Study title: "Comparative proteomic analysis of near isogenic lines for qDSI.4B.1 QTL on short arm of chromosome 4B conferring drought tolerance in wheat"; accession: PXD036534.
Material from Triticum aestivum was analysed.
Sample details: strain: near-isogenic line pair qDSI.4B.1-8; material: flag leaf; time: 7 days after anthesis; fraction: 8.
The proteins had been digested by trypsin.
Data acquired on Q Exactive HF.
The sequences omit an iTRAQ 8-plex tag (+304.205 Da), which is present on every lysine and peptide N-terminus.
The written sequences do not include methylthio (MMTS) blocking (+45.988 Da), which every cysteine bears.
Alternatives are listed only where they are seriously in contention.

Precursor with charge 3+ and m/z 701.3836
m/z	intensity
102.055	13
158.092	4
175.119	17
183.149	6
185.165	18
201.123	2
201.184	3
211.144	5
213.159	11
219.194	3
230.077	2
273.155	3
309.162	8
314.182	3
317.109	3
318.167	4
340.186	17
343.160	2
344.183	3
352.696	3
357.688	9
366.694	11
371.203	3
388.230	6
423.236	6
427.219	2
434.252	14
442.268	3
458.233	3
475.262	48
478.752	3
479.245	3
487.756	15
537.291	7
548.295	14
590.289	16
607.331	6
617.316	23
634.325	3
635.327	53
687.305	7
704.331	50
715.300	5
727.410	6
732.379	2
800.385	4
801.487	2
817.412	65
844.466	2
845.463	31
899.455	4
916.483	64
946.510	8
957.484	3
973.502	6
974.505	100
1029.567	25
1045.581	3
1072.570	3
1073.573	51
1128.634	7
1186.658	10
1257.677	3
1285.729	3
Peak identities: imm(E) 102.055, y1-17 158.092, y1 175.119, PL-28 internal 183.149, VI-28 internal 185.165, PL internal 211.144, VI internal 213.159, ND internal 230.077, y3-17 314.182, NDS internal 317.109, PLE internal 340.186, IND internal 343.160, y4-17 371.203, y4 388.230, SPLE internal 427.219, b1 434.252, y5-17 458.233, y5 475.262, b2 548.295, y6 590.289, a3 607.331, b3-18 617.316, b3 635.327, y7-17 687.305, y7 704.331, b4 732.379, y8-17 800.385, y8 817.412, b5 845.463, y9-17 899.455, y9 916.483, a6 946.510, b6-17 957.484, b6 974.505, y10 1029.567, a7 1045.581, b7 1073.573, y11 1128.634, b8 1186.658, y12 1257.677, b9 1285.729
Best candidate: ENSPLEVIVINDSGGVR
Assignment confidence: firm, 99%
Mods: only the fixed ones
Error: -1.5 ppm
Bond coverage: 14 of 16
Neutral mass: 2101.129 Da
Residues the ladder does not order: G14-V16